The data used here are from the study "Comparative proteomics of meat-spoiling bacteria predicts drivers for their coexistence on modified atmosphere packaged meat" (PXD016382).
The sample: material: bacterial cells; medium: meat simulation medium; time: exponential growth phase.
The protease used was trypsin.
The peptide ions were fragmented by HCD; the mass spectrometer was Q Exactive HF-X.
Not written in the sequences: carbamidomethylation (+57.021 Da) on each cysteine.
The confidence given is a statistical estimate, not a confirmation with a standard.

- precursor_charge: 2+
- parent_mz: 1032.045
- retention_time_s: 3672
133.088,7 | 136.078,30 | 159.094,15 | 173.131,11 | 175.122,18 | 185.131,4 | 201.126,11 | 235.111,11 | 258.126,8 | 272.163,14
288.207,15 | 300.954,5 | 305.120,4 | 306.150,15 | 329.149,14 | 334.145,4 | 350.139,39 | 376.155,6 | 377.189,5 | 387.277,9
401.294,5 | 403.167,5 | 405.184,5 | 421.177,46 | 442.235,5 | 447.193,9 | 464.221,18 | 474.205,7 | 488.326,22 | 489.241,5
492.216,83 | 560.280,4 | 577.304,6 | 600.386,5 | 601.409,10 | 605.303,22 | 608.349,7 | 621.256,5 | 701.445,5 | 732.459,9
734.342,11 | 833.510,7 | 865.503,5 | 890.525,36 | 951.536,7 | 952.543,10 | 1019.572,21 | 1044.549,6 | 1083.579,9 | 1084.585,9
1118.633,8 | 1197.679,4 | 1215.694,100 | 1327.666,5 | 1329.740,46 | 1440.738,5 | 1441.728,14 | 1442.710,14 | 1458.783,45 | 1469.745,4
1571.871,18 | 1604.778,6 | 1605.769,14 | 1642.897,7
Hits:
#1 DAYAAIENPVEGTMITVIR | very strong
PTMs: none
Intensity explained: 75%
Bond coverage: 16 of 18
Organism: Carnobacterium divergens
Fragment annotation: 175.12 [y1]; 288.21 [y2]; 387.28 [y3]; 488.33 [y4]; 601.41 [y5]; 732.46 [y6]; 833.51 [y7]; 890.53 [y8]; 1019.57 [y9]; 1118.63 [y10]; 1215.69 [y11]; 608.35 [y11^2]; 1329.74 [y12]; 1458.78 [y13]; 1571.87 [y14]; 1642.90 [y15]; 350.14 [b3]; 421.18 [b4]; 492.22 [b5]; 605.30 [b6]; 734.34 [b7]; 1197.68 [y11-H2O]; 403.17 [b4-H2O]; 474.21 [b5-H2O]; 464.22 [a5]; 577.30 [a6]; 173.13 [TV-CO internal]; 185.13 [AI internal]; 201.13 [TV internal]; 235.11 [AY internal]; 306.15 [AYA internal]; 377.19 [AYAA internal]; 136.08 [imm. Y]